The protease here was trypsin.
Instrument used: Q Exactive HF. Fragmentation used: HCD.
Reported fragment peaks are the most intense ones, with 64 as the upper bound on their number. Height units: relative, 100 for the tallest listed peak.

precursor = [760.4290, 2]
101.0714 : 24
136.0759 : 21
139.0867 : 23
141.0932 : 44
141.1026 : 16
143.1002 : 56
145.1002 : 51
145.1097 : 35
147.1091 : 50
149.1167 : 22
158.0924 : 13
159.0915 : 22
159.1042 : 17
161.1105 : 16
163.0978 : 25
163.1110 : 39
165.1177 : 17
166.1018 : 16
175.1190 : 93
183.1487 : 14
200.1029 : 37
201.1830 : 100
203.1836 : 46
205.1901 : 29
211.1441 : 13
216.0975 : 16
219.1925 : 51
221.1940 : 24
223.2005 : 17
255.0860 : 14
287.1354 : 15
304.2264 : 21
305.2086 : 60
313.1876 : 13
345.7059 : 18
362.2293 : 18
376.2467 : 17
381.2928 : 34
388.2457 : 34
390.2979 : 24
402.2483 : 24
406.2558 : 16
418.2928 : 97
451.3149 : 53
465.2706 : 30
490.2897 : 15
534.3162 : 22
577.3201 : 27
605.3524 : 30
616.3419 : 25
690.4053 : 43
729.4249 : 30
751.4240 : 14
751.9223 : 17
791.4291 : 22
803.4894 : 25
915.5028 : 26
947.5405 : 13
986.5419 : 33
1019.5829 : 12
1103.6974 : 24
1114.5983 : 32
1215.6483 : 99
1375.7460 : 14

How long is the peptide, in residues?
The peptide is 10 residues long.

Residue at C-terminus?
R (arginine).

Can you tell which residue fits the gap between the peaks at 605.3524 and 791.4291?
Between the peaks lies a gap of 186.0767, matching tryptophan (W), for which the residue mass is 186.0793.

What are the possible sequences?
(itraq8)-TQAWLAQIER (0.99)

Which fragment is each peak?
Imm-Q at 101.07, y1-NH3 at 158.09, Imm-W at 159.09, y1 at 175.12, y2-NH3 at 287.14, LAQ internal at 313.19, b1 at 406.26, b2 at 534.32, b3 at 605.35, y5 at 616.34, y6 at 729.42, prec-H2O^2 at 751.42, prec-NH3^2 at 751.92, b4 at 791.43, y7 at 915.50, y8 at 986.54, y9 at 1114.60

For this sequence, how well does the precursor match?
The calculated m/z is 760.4303, so the error is -1.8 ppm.

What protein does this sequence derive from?
Acetolactate synthase (ilvG, B0JX05), residues 365 to 374.

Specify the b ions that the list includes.
b1, b2, b3 and b4.